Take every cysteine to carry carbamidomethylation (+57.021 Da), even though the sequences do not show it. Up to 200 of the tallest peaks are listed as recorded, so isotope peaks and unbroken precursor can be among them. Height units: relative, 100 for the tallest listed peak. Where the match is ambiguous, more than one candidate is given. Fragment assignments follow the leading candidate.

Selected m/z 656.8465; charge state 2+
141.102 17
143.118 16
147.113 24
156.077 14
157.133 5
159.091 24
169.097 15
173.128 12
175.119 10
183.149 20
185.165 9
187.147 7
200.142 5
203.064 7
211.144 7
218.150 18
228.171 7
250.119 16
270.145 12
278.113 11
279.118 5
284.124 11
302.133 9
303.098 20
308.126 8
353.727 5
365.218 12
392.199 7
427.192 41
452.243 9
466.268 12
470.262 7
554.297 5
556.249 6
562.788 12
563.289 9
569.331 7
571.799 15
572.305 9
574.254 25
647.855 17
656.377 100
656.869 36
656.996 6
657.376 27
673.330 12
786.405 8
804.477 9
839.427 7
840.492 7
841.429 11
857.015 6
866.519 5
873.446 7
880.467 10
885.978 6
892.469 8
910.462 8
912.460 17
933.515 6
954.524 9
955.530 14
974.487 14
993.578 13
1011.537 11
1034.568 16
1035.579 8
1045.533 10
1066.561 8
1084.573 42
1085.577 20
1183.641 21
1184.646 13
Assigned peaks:
156.077 y1+
427.192 y4+
574.254 y5+
673.330 y6+
786.405 y7+
873.446 y8+
974.487 y9+
1045.533 y10+
571.799 y11++
556.249 y5-H2O+
562.788 y11-H2O++
143.118 a2+
270.145 internal PAT
470.262 internal PATSL
569.331 internal PATSLV
563.289 y11-H2O++ 13C
572.305 y11++ 13C
Top candidate: GLPATSLVFPSSH
Estimated probability: 99%
Alternatives: none close
Formula: C60H93N15O18
Theoretical neutral mass: 1311.6823 Da
Error: -2.9 ppm
Share of listed intensity explained: 22%
Measured neutral mass: 1311.678 Da
Order taken from the database: G1-L2, P10-S12

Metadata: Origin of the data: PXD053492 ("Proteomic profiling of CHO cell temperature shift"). The sample analysed here came from Cricetulus griseus. Experimental condition: strain: CHO-K1 (monoclonal antibody producing); material: cells; medium: SFM-II; treatment: 37 °C (no shift). The protease here was trypsin. Fragmentation was carried out by HCD, with Orbitrap Eclipse as the instrument.